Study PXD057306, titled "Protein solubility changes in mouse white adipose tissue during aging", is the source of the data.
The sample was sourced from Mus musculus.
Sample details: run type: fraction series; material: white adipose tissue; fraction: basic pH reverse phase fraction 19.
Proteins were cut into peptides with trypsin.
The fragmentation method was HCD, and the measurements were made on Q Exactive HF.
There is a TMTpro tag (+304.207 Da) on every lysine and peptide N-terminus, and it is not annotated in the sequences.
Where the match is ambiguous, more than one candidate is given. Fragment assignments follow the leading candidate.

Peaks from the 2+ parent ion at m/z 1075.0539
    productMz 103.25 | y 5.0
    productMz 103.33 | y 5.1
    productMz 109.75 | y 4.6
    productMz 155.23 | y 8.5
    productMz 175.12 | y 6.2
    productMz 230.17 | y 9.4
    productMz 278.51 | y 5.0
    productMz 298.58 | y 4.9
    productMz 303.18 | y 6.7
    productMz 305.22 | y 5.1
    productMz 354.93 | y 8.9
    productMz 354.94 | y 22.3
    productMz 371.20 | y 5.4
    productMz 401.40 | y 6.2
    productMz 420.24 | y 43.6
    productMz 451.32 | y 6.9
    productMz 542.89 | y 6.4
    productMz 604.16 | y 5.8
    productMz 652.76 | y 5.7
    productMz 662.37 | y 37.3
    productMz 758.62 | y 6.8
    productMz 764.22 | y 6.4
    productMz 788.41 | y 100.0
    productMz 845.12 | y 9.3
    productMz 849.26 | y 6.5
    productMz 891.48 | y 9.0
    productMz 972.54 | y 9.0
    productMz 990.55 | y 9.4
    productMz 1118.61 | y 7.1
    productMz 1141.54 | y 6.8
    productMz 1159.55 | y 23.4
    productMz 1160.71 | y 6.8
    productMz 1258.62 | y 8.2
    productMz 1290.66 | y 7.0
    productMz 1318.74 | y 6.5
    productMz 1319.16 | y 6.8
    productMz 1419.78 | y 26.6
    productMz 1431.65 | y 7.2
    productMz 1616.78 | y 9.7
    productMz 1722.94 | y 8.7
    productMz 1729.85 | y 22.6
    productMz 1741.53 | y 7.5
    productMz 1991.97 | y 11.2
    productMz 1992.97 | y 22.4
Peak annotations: y1 +R at 175.12 | y3 +AG at 303.18 | y7 at 788.41 | y10 +QQD at 1159.55 | y11 +V at 1258.62 | y14 +ETQ at 1616.78 | y15 +I at 1729.85 | b1 +D at 420.24 | b3 +IE at 662.37 | b5 +TQ at 891.48 | b6 +V at 990.55 | b7 +Q at 1118.61 | y10-18 at 1141.54 | b6-18 at 972.54 | tag ion at 305.22
Top hit: DIETQVQQDGLWEAGR
Est. probability: 0.99
Other candidates: none found
Elemental formula: C86[13C]7H146N24[15N]2O32; Precursor error: +7.5 ppm; Explained intensity: 55%; Order taken from the database: T4-Q5, Q8-D9, G10-E13, A14-G15